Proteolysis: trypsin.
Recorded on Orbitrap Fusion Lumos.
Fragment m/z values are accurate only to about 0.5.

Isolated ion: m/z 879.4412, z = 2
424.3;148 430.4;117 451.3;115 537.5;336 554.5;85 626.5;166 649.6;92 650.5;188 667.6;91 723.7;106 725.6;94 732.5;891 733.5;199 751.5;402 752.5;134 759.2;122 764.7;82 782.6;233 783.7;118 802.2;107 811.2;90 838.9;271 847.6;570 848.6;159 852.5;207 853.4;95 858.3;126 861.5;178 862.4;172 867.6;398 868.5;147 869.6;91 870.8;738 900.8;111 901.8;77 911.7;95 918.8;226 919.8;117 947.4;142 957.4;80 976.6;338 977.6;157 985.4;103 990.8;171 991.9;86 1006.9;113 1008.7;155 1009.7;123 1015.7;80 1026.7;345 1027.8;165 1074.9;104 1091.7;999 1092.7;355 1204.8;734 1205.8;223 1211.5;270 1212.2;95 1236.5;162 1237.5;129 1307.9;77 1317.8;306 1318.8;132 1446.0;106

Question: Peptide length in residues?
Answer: 15 residues.

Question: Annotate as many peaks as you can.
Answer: 424.3 b4-NH3 or y7 2+, 451.3 y3, 537.5 b5-NH3, 554.5 b5, 649.6 b6-H2O, 650.5 b6-NH3, 667.6 b6, 723.7 y12 2+, 732.5 y6, 733.5 y6 iso1, 759.2 y13 2+, 782.6 b7, 783.7 b7 iso1, 847.6 y7, 848.6 y7 iso1, 870.8 precursor-H2O 2+, 911.7 b8, 976.6 y8, 977.6 y8 iso1, 1008.7 b9-H2O, 1026.7 b9, 1027.8 b9 iso1, 1091.7 y9, 1092.7 y9 iso1, 1204.8 y10, 1205.8 y10 iso1, 1307.9 b12, 1317.8 y11, 1318.8 y11 iso1, 1446.0 y12

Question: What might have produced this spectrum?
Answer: QLAQLLDEDPALM[+15.9949]ER
Confidence: almost certain, 99%

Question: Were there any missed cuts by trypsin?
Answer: It has none.

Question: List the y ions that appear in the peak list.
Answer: y3, y6, y7, y8, y9, y10, y11, y12 and y13.

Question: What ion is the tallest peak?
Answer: It is y9 at m/z 1091.7: the last 9 residues (DEDPALMER), charge 1+.

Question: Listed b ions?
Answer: b5, b6, b7, b8, b9 and b12.